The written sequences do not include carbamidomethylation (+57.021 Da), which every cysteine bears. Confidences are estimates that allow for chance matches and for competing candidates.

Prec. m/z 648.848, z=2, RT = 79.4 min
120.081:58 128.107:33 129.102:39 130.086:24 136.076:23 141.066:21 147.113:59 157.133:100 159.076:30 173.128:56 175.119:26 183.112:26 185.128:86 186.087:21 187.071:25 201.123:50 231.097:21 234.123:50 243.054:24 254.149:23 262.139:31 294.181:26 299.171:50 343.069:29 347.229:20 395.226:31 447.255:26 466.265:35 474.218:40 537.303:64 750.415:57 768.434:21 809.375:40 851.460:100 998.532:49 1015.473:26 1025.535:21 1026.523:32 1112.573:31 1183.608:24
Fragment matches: 147.113 [y1 +K] | 294.181 [y2 +F] | 395.226 [y3 +T] | 466.265 [y4 +A] | 537.303 [y5 +A] | 750.415 [y7 +NV] | 851.460 [y8 +T] | 998.532 [y9 +F] | 1112.573 [y10 +N] | 1183.608 [y11 +A] | 185.128 [b2 +IA] | 299.171 [b3 +N] | 129.102 [y1-H2O] | 130.086 [y1-NH3] | 157.133 [a2] | 186.087 [internal AN] | 120.081 [F immonium]
Ranked matches:
1. IANFTNVAATFK, probability 99%
Modified residues: none; Molecular formula: C60H93N15O17; Calculated monoisotopic mass: 1295.6874 Da; Protein: ATP-citrate synthase (ACLY, P53396); Taxon: Homo sapiens; Precursor neutral mass: 1295.681 Da; Peptide ends: one end was not made by the enzyme; Stretches of unproven order: N6-V7

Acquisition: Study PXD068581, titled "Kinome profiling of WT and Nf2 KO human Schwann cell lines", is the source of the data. The origin of the sample is Homo sapiens. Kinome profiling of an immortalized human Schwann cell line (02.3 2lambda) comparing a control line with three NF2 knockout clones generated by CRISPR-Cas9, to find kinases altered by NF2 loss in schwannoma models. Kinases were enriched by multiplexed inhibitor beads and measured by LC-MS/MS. Conditions of this sample: strain: hTERT ipn02.3 2lambda Schwann cell line; material: cultured Schwann cells; genotype: NF2 knockout; clone: NF2 knockout clone 3; medium: DMEM with 10% fetal bovine serum; extract: multiplexed kinase inhibitor bead (MIB) enrichment. Digestion of the proteins employed trypsin. Peptides were fragmented with HCD and the spectra were recorded on Q Exactive HF.